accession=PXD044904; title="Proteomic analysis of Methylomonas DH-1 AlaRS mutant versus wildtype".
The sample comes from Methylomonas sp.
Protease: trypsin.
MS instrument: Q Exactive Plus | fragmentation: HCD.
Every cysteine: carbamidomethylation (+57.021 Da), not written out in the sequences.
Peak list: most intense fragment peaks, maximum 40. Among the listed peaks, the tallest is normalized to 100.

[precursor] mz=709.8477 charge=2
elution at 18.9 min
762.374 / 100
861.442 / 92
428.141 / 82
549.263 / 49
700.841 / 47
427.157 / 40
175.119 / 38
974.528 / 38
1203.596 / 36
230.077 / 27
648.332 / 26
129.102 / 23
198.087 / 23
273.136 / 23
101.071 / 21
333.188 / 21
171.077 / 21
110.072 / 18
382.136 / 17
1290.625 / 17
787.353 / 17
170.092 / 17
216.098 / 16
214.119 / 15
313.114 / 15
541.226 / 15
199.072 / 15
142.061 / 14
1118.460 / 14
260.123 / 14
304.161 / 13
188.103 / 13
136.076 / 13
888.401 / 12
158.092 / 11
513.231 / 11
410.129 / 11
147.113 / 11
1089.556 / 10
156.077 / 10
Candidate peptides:
1. QSGGDIVNVSESAR (99%)
Modified residues: none | Error: +0.8 ppm | Bond coverage: 10 of 13 | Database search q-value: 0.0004 | From protein: Roadblock/LAMTOR2 domain-containing protein (A1356_04650, A0A177PJ34) | Residues: 24-37 | Order not fixed by the main ion series: S10-E11, S12-A13
What each peak is:
  175.119 y1
  333.188 y3
  549.263 y5
  648.332 y6
  762.374 y7
  861.442 y8
  974.528 y9
  1089.556 y10
  1203.596 y12
  1290.625 y13
  216.098 b2
  158.092 y1-NH3
  198.087 b2-H2O
  199.072 b2-NH3
  313.114 b4-NH3
  427.157 b5-H2O
  428.141 b5-NH3
  541.226 b6-NH3
  101.071 a1
  188.103 a2
  700.841 parent-H2O++
  214.119 int VN
  230.077 int GGD